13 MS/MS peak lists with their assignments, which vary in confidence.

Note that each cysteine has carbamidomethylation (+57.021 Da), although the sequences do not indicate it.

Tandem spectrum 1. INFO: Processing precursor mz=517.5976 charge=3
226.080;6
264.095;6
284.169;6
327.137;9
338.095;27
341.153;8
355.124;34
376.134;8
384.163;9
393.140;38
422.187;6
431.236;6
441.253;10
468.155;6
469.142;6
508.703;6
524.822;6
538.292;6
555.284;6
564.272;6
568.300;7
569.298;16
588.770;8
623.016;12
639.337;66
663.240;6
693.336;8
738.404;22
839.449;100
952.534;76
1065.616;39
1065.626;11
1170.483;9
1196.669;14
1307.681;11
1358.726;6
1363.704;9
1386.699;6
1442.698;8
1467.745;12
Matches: {"ENE[Dehydrated]MLITVAHFHK": "toss-up, 50%", "E[Dehydrated]NEMLITVAHFHK": "toss-up, 40%"}
Same sequence; the site is what is uncertain.
Annotated peaks for the leading candidate: {"b(2)-H2O": 226.080, "y(2)": 284.169, "b(3)-NH3": 338.095, "b(3)": 355.124, "y(3)": 431.236, "b(4)-H2O": 468.155, "b(4)-NH3": 469.142, "y(4)": 568.300, "y(5)": 639.337, "y(6)": 738.404, "y(7)": 839.449, "y(8)": 952.534, "y(9)": 1065.616, "y(10)": 1196.669, "y(11)": 1307.681}

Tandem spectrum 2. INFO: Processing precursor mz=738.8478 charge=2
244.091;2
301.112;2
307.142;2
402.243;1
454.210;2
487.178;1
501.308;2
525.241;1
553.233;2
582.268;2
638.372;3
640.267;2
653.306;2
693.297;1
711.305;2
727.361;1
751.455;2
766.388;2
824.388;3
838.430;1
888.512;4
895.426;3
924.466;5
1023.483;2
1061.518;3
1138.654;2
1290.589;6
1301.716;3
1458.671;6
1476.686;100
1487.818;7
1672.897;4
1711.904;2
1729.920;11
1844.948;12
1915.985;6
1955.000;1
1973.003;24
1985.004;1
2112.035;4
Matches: {"SVNDHSALAQFCK": "near certain, 99%"}
Formula: C62H97N19O21S; Calculated monoisotopic mass: 1475.6827 Da; Order not shown by the fragments: S1-V2, N3-D4, C12-K13
Annotated peaks: {"y(2)": 307.142, "y(3)": 454.210, "a(5)": 525.241, "b(5)": 553.233, "y(4)": 582.268, "b(6)": 640.267, "y(5)": 653.306, "b(7)-H2O": 693.297, "b(7)": 711.305, "y(6)": 766.388, "b(8)": 824.388, "b(9)": 895.426, "y(8)": 924.466, "b(10)": 1023.483, "y(9)": 1061.518, "y(11)": 1290.589, "precursor": 1476.686}

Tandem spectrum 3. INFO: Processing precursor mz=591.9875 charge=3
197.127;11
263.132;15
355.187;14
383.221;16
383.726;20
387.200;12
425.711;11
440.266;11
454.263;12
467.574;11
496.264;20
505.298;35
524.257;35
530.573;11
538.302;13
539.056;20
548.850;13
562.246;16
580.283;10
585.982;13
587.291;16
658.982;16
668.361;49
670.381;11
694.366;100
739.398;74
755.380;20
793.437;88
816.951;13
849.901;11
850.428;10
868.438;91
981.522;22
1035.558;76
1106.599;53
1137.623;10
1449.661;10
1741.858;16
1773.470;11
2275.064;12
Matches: unassigned

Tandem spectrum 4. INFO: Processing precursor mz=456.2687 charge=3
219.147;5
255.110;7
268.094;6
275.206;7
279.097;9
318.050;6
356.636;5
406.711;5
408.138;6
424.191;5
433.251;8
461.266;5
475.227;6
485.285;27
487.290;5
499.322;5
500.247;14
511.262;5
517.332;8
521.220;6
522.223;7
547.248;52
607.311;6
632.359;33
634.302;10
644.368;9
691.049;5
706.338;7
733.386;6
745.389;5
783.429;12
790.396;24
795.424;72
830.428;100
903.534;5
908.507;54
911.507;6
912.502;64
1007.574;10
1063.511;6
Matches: {"FVLVLYDEIKK": "near certain, 99%"}
Formula: C67H107N13O17; Calculated monoisotopic mass: 1365.7908 Da; Order not shown by the fragments: F1-L3, E8-I9
Annotated peaks: {"a(2)": 219.147, "y(2)": 275.206, "internal YDE": 408.138, "y(4)-H2O": 499.322, "y(4)": 517.332, "internal LYDE": 521.220, "y(5)": 632.359, "y(6)": 795.424, "y(7)": 908.507, "y(8)": 1007.574}

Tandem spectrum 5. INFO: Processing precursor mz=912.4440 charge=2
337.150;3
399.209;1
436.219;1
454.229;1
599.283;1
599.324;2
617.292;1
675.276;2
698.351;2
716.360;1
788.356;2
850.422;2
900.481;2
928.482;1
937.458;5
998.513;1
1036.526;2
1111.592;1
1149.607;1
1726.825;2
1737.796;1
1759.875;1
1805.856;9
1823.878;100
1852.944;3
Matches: {"PNTCTTLVSNHSLSHR": "very likely, 90%"}
Formula: C74H122N26O26S; Calculated monoisotopic mass: 1822.8744 Da; Order not shown by the fragments: N2-T6, N10-H11, S12-L13, S14-R16
Annotated peaks: {"y(3)": 399.209, "y(5)": 599.324, "b(6)": 675.276, "b(7)": 788.356, "y(7)": 850.422, "y(8)": 937.458, "y(9)": 1036.526, "y(10)": 1149.607, "y(15)": 1726.825, "precursor": 1823.878}

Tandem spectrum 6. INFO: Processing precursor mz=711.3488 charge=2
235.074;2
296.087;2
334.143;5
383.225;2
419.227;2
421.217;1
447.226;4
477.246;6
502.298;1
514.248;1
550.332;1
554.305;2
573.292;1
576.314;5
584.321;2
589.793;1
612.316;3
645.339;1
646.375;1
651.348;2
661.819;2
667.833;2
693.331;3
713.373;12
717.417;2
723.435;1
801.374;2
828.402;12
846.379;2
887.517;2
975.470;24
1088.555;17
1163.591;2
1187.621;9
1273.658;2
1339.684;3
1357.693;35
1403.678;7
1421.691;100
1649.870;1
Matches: {"SM[Oxidation]VLFDHVGCLK": "near certain, 99%"}
Formula: C62H100N16O18S2; Calculated monoisotopic mass: 1420.6843 Da; Order not shown by the fragments: G9-K12
Annotated peaks: {"b(2)": 235.074, "b(3)": 334.143, "b(4)-CH4SO": 383.225, "b(4)": 447.226, "y(4)": 477.246, "y(5)": 576.314, "y(11)++": 667.833, "y(6)": 713.373, "y(7)": 828.402, "b(7)": 846.379, "y(8)": 975.470, "y(9)": 1088.555, "y(10)": 1187.621, "precursor": 1421.691}

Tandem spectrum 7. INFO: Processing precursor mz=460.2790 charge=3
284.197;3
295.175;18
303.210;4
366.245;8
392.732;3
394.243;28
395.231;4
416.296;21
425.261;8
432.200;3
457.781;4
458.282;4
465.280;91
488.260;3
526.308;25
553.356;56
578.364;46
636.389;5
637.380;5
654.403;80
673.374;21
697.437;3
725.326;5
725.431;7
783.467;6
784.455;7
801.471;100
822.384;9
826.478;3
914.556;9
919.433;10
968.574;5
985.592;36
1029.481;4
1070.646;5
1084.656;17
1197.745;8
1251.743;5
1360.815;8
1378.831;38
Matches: no confident match

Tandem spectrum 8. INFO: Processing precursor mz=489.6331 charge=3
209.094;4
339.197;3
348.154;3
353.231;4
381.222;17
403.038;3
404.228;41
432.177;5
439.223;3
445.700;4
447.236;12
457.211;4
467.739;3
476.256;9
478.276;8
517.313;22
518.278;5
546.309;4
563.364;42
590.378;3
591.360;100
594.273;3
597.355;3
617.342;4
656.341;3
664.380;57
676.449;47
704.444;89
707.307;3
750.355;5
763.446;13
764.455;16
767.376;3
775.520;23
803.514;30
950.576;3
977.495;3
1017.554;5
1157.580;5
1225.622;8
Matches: {"[Glu->pyro-Glu]-ELRPLLVFIWAK": "toss-up, 60%"}
Annotated peaks: {"a(3)": 353.231, "b(3)": 381.222, "y(3)": 404.228, "internal FIW": 447.236, "b(4)": 478.276, "y(4)": 517.313, "internal FIWA": 518.278, "internal VFIW": 546.309, "a(5)": 563.364, "b(5)": 591.360, "y(5)": 664.380, "a(6)": 676.449, "b(6)": 704.444, "y(6)": 763.446, "a(7)": 775.520, "b(7)": 803.514, "b(8)": 950.576}

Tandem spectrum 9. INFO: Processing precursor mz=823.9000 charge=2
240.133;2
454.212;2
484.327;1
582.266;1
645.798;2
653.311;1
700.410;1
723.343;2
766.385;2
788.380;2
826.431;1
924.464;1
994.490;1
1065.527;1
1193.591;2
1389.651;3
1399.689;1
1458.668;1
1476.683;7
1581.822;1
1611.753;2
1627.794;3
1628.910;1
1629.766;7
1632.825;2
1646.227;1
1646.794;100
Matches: {"AVSVNDHSALAQFCK": "near certain, 99%"}
Formula: C70H111N21O23S; Calculated monoisotopic mass: 1645.7882 Da; Order not shown by the fragments: N5-H7, S8-A9, F13-K15
Annotated peaks: {"b(3)-H2O": 240.133, "y(3)": 454.212, "y(4)": 582.266, "y(11)++": 645.798, "y(5)": 653.311, "b(7)": 723.343, "y(6)": 766.385, "y(14)++": 788.380, "y(8)": 924.464, "b(10)": 994.490, "b(11)": 1065.527, "b(12)": 1193.591, "y(12)": 1389.651, "y(13)-H2O": 1458.668, "y(13)": 1476.683, "precursor": 1646.794}

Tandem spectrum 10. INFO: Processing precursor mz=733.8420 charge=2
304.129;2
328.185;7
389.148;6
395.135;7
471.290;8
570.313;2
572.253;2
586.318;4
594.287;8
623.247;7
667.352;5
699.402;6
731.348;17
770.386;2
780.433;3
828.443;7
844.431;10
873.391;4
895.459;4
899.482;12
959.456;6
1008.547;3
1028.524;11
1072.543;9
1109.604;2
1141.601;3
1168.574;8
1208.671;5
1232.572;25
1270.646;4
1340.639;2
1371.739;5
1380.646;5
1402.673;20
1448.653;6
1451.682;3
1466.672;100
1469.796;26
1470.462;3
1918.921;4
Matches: {"SFCLDIHNM[Oxidation]SVK": "near certain, 99%"}
Formula: C62H99N17O20S2; Calculated monoisotopic mass: 1465.6694 Da; Order not shown by the fragments: S1-F2, N8-K12
Annotated peaks: {"internal CLD": 389.148, "b(3)": 395.135, "y(5)": 594.287, "b(5)": 623.247, "y(6)-CH4SO": 667.352, "y(6)": 731.348, "y(7)-CH4SO": 780.433, "y(7)": 844.431, "b(7)": 873.391, "y(8)-CH4SO": 895.459, "y(8)": 959.456, "y(9)-CH4SO": 1008.547, "y(9)": 1072.543, "y(10)-CH4SO": 1168.574, "y(10)": 1232.572, "precursor": 1466.672}

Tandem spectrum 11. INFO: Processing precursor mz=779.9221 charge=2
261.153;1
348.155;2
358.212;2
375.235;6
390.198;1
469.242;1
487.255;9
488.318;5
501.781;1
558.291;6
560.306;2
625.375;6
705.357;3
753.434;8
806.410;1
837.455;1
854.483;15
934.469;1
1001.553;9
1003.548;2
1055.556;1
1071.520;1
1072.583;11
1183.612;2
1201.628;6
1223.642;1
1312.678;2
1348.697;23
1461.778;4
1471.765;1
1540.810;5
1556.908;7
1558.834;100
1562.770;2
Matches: {"PLFEAFTQHLLSR": "near certain, 99%"}
Formula: C73H111N19O19; Calculated monoisotopic mass: 1557.8304 Da; Order not shown by the fragments: L11-R13
Annotated peaks: {"internal FEA": 348.155, "b(3)": 358.212, "y(3)": 375.235, "internal LFE": 390.198, "b(4)-H2O": 469.242, "b(4)": 487.255, "y(4)": 488.318, "b(5)": 558.291, "y(5)": 625.375, "b(6)": 705.357, "y(6)": 753.434, "b(7)": 806.410, "y(7)-NH3": 837.455, "y(7)": 854.483, "b(8)": 934.469, "y(8)": 1001.553, "y(9)-NH3": 1055.556, "b(9)": 1071.520, "y(9)": 1072.583, "y(10)-H2O": 1183.612, "y(10)": 1201.628, "y(11)": 1348.697, "y(12)": 1461.778, "precursor": 1558.834}

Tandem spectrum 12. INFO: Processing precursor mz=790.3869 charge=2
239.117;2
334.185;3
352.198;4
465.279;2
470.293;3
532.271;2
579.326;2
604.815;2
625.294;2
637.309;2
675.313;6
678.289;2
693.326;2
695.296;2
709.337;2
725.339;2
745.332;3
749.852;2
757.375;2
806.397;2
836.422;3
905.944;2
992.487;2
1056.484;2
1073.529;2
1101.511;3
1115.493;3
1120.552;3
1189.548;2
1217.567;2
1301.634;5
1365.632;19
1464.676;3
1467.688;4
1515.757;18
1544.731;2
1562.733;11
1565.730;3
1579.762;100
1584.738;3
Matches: {"ITHLNNNFM[Oxidation]FGQK": "likely, 80%"}
Annotated peaks: {"b(3)-H2O": 334.185, "b(3)": 352.198, "b(4)": 465.279, "b(5)": 579.326, "y(12)-NH3++": 725.339, "b(9)": 1101.511, "y(9)": 1115.493, "y(11)-CH4SO": 1301.634, "y(11)": 1365.632, "precursor": 1579.762}

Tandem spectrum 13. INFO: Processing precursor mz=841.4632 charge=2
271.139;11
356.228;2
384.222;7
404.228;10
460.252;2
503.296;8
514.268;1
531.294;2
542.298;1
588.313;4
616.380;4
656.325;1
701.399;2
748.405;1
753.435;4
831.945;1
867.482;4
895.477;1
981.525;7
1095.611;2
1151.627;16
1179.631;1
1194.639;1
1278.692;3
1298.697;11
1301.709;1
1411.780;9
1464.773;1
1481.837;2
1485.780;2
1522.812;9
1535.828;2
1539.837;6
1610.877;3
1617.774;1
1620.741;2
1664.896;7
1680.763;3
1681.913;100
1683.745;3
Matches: {"AAQIFGLNNHLVWAK": "near certain, 99%"}
Formula: C79H120N22O19; Calculated monoisotopic mass: 1680.9100 Da; Order not shown by the fragments: A14-K15
Annotated peaks: {"b(3)": 271.139, "a(4)": 356.228, "b(4)": 384.222, "y(3)": 404.228, "internal AQIF": 460.252, "y(4)": 503.296, "b(5)-NH3": 514.268, "b(5)": 531.294, "b(6)": 588.313, "y(5)": 616.380, "b(7)": 701.399, "y(6)": 753.435, "y(7)": 867.482, "y(8)": 981.525, "y(10)": 1151.627, "b(11)": 1179.631, "b(12)": 1278.692, "y(11)": 1298.697, "y(12)": 1411.780, "b(13)": 1464.773, "y(13)-NH3": 1522.812, "y(13)": 1539.837, "y(14)": 1610.877, "precursor": 1681.913}

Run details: The sample analysed here came from Mus musculus. The proteins had been digested by trypsin. The mass spectrometer was timsTOF Pro. Fragment m/z values are singly charged equivalents where a charge could be assigned, and as recorded otherwise.